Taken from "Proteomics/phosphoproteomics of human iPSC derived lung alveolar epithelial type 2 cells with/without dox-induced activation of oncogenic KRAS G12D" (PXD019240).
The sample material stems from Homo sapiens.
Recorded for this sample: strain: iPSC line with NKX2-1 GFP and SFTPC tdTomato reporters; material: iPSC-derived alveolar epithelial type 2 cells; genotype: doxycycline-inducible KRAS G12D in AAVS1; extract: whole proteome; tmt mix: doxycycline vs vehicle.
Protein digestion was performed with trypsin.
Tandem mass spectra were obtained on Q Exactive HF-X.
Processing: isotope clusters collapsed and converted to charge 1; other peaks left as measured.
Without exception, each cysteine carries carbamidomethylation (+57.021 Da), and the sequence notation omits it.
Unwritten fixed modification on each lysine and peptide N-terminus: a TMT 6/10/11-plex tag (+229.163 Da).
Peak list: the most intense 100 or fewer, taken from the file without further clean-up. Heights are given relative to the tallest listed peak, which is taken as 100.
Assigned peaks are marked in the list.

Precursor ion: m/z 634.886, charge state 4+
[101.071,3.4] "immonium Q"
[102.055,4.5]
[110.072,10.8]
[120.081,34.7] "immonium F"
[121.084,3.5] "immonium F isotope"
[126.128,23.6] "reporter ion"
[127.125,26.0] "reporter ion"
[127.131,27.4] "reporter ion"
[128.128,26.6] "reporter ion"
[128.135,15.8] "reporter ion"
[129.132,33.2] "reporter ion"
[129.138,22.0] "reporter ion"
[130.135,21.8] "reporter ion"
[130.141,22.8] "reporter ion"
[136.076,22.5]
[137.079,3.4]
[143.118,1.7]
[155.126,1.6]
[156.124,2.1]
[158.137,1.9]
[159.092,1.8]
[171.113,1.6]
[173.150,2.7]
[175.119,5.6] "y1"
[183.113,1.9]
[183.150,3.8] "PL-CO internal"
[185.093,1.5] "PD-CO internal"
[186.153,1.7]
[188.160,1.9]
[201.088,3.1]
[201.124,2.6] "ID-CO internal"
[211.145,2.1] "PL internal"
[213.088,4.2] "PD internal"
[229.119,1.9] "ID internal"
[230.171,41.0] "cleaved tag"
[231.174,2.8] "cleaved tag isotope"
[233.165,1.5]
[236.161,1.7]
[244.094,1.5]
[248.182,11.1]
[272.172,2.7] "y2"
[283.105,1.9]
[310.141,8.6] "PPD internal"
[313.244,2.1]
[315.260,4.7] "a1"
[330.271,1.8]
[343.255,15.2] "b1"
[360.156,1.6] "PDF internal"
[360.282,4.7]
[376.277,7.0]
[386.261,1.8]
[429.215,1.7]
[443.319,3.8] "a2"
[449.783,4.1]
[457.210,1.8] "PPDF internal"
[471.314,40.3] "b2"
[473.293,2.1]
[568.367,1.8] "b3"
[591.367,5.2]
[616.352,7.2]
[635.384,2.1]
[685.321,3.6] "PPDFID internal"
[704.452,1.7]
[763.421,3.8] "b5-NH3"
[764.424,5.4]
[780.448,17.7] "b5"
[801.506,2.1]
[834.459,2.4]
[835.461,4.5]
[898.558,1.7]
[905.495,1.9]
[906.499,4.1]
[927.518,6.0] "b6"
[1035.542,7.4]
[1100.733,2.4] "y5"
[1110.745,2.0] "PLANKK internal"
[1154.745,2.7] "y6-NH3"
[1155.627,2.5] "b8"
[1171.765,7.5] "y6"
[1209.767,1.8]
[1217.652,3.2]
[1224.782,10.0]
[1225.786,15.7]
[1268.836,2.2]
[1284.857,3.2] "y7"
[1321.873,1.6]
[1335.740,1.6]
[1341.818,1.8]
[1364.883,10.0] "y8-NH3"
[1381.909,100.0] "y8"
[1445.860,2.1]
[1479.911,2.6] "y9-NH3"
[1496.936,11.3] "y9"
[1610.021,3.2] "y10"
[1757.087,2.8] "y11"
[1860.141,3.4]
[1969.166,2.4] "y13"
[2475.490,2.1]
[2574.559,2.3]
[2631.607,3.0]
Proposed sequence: LQPPDFIDPLANKKPR
Confidence: 99%
PTMs: only the fixed ones
Share of listed intensity explained: 74%
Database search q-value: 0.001
Protein's organism: Homo sapiens
Measured neutral mass: 2535.515 Da
Residues whose order the peaks leave open: P4-D5, N12-K14